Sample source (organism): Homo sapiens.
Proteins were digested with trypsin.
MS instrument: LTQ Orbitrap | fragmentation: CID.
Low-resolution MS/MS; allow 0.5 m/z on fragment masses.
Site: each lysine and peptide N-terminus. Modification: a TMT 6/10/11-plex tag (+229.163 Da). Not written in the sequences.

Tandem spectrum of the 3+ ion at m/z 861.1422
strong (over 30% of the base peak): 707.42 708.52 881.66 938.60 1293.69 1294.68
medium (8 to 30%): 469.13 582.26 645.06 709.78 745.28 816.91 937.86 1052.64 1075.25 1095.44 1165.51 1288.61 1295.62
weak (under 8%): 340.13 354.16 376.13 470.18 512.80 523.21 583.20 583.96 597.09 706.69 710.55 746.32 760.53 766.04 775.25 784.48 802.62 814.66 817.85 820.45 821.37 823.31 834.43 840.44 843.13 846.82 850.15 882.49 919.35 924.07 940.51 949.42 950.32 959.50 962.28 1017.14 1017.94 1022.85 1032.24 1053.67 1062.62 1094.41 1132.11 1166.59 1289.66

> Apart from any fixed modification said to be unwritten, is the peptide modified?
Nope.

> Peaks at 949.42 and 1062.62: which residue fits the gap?
Observed 113.20, residue mass 113.08, matched to leucine or isoleucine (L/I).

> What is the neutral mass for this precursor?
2580.405 Da [(m/z − 1.00728) × 3].

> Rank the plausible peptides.
EEQEPPILQPEIEIPSFK
P(correct): 0.99

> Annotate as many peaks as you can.
707.42 y4 | 1293.69 b9 | 708.52 y4 iso1 | 881.66 b13 2+ | 1294.68 b9 iso1 | 937.86 b14 2+ | 645.06 y9 2+ | 745.28 b4 | 1165.51 b8 | 1052.64 b7 | 1288.61 y9 | 816.91 b12 2+ | 949.42 y6 | 1053.67 b7 iso1 | 1166.59 b8 iso1 | 760.53 b11 2+ | 376.13 y1 | 820.45 y5 | 950.32 y6 iso1 | 1289.66 y9 iso1 | 523.21 y2 | 746.32 b4 iso1 | 1062.62 y7

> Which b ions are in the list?
b4, b7, b8, b9, b11, b12, b13 and b14.

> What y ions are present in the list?
y1, y2, y4, y5, y6, y7 and y9.

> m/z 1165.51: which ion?
Identity of m/z 1165.51: b8 - the first 8 residues (EEQEPPIL), charge 1+.